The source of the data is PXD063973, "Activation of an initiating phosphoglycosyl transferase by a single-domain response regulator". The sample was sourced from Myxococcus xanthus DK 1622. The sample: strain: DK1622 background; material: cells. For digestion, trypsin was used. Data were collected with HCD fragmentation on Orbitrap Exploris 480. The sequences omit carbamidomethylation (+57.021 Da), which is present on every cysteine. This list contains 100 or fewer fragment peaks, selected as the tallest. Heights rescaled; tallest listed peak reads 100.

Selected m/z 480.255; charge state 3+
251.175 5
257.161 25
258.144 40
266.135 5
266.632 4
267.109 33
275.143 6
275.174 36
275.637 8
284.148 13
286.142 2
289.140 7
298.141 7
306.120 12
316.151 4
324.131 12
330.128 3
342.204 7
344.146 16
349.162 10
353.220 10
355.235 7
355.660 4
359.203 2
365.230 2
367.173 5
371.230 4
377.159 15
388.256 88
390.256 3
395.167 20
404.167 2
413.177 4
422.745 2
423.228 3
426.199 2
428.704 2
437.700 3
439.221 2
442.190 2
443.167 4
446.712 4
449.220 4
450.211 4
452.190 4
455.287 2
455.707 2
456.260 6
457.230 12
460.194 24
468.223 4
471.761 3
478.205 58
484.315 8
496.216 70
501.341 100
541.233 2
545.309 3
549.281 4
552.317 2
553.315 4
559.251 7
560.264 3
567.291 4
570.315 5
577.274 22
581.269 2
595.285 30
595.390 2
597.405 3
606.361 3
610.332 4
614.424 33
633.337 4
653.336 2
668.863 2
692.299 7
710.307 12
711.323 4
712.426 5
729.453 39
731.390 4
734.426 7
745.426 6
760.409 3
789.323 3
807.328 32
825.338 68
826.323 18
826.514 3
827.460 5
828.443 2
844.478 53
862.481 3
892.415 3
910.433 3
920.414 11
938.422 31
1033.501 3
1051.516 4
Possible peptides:
- EHGATVDDLLLQK | high
Mods: none
Calculated mass: 1437.7464 Da
Intensity explained: 80%
Cleavages seen: 10 of 12
Protein: Adventurous-gliding motility protein Z (aglZ, Q1D823)
Location: 285-297
Measured neutral mass: 1437.743 Da
Order not fixed by the main ion series: E1-H2, Q12-K13
Fragment annotation: 251.175 (y4++), 257.161 (y2-H2O), 258.144 (y2-NH3), 267.109 (b2), 275.174 (y2), 289.140 (b6-H2O++), 298.141 (int. TVD-H2O), 306.120 (b3-H2O), 316.151 (int. TVD), 324.131 (b3), 330.128 (int. VDD), 342.204 (int. DLL), 344.146 (int. DDL), 355.235 (int. LLQ), 355.660 (b7++), 365.230 (y6++), 367.173 (a4), 371.230 (y3-NH3), 377.159 (b4-H2O), 388.256 (y3), 395.167 (b4), 404.167 (b8-H2O++), 413.177 (b8++), 422.745 (y7++), 455.287 (int. DLLL), 457.230 (int. DDLL), 468.223 (a5), 478.205 (b5-H2O), 484.315 (y4-NH3), 496.216 (b5), 501.341 (y4), 567.291 (a6), 577.274 (b6-H2O), 595.285 (b6), 597.405 (y5-NH3), 614.424 (y5), 692.299 (b7-H2O), 710.307 (b7), 712.426 (y6-NH3), 729.453 (y6), 807.328 (b8-H2O), 825.338 (b8), 827.460 (y7-NH3), 844.478 (y7), 910.433 (a9), 920.414 (b9-H2O), 938.422 (b9), 1033.501 (b10-H2O), 1051.516 (b10)